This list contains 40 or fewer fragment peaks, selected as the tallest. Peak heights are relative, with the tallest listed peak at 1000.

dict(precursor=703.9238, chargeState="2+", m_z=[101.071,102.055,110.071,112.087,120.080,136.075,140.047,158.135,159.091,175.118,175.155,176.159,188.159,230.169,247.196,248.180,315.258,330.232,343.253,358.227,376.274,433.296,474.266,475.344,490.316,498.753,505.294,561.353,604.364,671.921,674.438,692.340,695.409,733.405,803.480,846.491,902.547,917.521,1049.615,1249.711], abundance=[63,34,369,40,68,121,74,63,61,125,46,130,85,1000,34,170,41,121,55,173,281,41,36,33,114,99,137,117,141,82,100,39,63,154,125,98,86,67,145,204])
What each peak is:
* 376.274 = y1
* 490.316 = y2
* 561.353 = y3
* 674.438 = y4
* 803.480 = y5
* 902.547 = y6
* 1049.615 = y7
* 358.227 = b1
* 505.294 = b2
* 604.364 = b3
* 733.405 = b4
* 846.491 = b5
* 917.521 = b6
* 330.232 = a1
* 695.409 = parent-NH3^2
* 101.071 = imm Q
* 102.055 = imm E
* 120.080 = imm F
* 230.169 = whole tag
Peptide candidates:
- [+229.1629]-QFVELANK[+229.1629]	99%
Formula: C59[13C]8H109N13[15N]2O17
Calculated mass: 1405.8335 Da
Precursor mass error: -0.3 ppm
Intensity explained: 61%
Bonds covered: 7 of 7
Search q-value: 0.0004
Protein: Angiotensin-converting enzyme (NEMVEDRAFT_v1g190941, A7SKY7)
Protein positions: 649-656
Organism: Nematostella vectensis

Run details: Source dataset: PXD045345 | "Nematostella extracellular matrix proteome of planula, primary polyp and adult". The analysed material came from Nematostella vectensis. Sample conditions: material: decellularized mesoglea (extracellular matrix). Peptides were generated by digestion with trypsin. Data were collected on Q Exactive.